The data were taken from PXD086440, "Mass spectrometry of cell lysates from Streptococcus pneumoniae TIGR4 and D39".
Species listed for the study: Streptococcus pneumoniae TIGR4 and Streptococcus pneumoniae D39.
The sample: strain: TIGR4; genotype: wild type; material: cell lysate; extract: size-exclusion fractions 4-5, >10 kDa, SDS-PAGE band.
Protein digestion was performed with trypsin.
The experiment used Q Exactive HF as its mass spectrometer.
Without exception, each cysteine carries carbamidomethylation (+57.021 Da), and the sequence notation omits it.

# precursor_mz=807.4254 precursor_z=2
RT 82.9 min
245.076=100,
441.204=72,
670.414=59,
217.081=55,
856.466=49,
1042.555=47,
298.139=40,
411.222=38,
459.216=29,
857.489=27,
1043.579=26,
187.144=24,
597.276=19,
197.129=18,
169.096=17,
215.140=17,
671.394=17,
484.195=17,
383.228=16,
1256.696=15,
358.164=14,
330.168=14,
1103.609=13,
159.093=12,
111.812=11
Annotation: y(6) at 670.414; y(8) at 856.466; y(9) at 1042.555; y(11) at 1256.696; b(2) at 245.076; b(3) at 358.164; b(4) at 459.216; b(4)-H2O at 441.204; a(2) at 217.081; a(3) at 330.168; int PA at 169.096; int IT-CO at 187.144; int IT-H2O at 197.129; int IT at 215.140; int EPA at 298.139; int PAEI at 411.222; imm W at 159.093
Best hit: DEITLWGEPAEILK
Confidence in the match: 90%
Competing matches: n/a
PTMs: none | Chemical formula: C74H116N16O24 | Calculated mass: 1612.8348 Da | Explained intensity: 81% | Bonds covered: 6 of 13 | From protein: HPr kinase/phosphorylase (hprK, Q04JT7) | Species: Streptococcus pneumoniae | Precursor neutral mass: 1612.836 Da